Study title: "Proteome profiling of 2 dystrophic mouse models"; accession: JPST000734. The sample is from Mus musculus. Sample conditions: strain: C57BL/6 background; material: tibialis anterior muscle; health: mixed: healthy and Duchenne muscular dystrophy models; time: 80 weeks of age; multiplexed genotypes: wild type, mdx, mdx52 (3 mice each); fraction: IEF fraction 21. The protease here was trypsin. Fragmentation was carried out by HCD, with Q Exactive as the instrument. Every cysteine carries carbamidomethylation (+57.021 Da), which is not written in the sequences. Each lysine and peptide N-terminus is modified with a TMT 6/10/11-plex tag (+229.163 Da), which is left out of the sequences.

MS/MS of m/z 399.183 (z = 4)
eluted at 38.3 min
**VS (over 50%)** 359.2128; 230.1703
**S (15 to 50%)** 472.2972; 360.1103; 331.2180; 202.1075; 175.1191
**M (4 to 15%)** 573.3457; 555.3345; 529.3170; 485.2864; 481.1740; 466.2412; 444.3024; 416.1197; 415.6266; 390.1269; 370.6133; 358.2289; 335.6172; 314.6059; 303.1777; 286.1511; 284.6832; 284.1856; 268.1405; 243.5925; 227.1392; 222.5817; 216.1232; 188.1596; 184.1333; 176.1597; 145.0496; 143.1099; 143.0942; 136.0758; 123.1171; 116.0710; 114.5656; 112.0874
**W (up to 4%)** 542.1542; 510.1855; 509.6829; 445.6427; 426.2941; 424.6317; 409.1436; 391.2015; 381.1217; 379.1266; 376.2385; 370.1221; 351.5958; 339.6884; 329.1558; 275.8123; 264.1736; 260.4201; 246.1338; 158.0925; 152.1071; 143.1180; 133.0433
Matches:
1) ELTLECDYQR with a calcium ion in place of two protons (+37.947 Da) (unlocalised) | highly likely
Protein match: Atypical kinase COQ8A, mitochondrial (Coq8a, Q60936)
Species: Mus musculus
Neutral mass: 1592.703 Da
Fragment assignments:
175.1191	y1
303.1777	y2
466.2412	y3
390.1269	y5++
359.2128	b1
472.2972	b2
573.3457	b3
158.0925	y1-NH3
286.1511	y2-NH3
381.1217	y5-H2O++
445.6427	y6-H2O++
555.3345	b3-H2O
331.2180	a1
444.3024	a2
112.0874	immonium R-NH3
133.0433	immonium C(cam)
136.0758	immonium Y
230.1703	intact tag